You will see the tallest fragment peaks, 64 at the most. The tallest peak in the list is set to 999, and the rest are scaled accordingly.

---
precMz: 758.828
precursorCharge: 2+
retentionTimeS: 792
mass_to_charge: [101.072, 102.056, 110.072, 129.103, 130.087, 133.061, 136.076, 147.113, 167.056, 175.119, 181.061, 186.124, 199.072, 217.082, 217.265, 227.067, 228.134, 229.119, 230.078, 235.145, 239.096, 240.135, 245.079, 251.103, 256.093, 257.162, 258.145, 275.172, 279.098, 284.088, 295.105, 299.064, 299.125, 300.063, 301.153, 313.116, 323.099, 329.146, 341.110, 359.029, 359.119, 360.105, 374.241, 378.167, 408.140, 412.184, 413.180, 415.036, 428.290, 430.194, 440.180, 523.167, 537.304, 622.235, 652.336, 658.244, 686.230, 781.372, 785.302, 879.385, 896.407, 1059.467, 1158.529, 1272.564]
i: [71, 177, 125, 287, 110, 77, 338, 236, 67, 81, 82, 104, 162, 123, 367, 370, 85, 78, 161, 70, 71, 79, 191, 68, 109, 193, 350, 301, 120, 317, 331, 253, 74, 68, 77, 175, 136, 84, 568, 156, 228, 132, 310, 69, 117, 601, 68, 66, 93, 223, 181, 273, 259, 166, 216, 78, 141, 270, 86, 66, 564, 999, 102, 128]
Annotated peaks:
  147.113 y1
  275.172 y2
  374.241 y3
  537.304 y4
  652.336 y5
  781.372 y6
  896.407 y7
  1059.467 y8
  1158.529 y9
  1272.564 y11
  245.079 b2
  359.119 b4
  129.103 y1-H2O
  130.087 y1-NH3
  257.162 y2-H2O
  258.145 y2-NH3
  879.385 y7-NH3
  227.067 b2-H2O
  284.088 b3-H2O
  341.110 b4-H2O
  440.180 b5-H2O
  102.056 a1
  217.082 a2
  228.134 internal VQ
  230.078 internal DGG
  251.103 internal YD-CO
  279.098 internal YD
  329.146 internal DGGV
  360.105 internal DED
  378.167 internal VYD
  408.140 internal YDE
  523.167 internal YDED
  101.072 imm(Q)
  136.076 imm(Y)
Peptide: EDGGVYDEDYVQK (prob. 0.99)
Chemical formula: C65H93N15O27
Calculated monoisotopic mass: 1515.6365 Da
Matched intensity: 65%
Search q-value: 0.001

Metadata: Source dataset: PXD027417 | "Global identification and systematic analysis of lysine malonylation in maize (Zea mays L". Biological source: Zea mays. Qualitative survey of lysine malonylation in maize young leaves. Leaf protein pooled from three plants was digested, fractionated and enriched with an anti-malonyllysine antibody, then analysed by LC-MS/MS to map malonylation sites; there is no comparison between conditions. Sample conditions: strain: Qingnong-11; material: young leaves; time: four-leaf stage; setting: greenhouse, 25 °C; extract: anti-malonyllysine antibody enrichment of tryptic peptides. Peptides were produced with trypsin as the protease. MS2 spectra: HCD, acquired on Q Exactive Plus.